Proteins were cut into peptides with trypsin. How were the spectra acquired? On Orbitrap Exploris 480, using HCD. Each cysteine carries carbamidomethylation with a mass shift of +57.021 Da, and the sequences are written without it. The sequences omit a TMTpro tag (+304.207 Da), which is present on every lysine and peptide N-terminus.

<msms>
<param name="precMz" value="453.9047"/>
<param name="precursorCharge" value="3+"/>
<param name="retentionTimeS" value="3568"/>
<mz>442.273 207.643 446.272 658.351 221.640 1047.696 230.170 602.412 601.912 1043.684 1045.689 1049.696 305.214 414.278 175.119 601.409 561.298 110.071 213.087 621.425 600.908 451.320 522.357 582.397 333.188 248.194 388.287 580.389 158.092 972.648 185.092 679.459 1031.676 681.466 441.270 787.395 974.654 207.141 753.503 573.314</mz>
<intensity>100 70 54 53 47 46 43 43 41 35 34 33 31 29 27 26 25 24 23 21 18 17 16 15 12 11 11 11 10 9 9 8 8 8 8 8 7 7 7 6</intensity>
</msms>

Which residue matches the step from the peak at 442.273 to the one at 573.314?
The two peaks differ by 131.041; this matches methionine (M), residue mass 131.040.

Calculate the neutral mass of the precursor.
1358.692 Da = 3 × (m/z − 1.00728).

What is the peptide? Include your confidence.
1) HMEPDLSAR | 0.99

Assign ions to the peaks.
- b1, 442.273
- y4, 446.272
- y6, 658.351
- b1^2, 221.640
- tag ion, 305.214
- a1, 414.278
- y1, 175.119
- y5, 561.298
- immonium H, 110.071
- y3, 333.188
- y1-NH3, 158.092
- y7, 787.395
- b2, 573.314

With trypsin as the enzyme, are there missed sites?
Count: 0.

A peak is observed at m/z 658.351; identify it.
m/z 658.351 = y6; the last 6 residues (PDLSAR), charge 1+.

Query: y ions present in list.
y1, y3, y4, y5, y6 and y7.

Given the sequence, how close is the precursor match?
Error -1.1 ppm vs. calculated m/z 453.9052.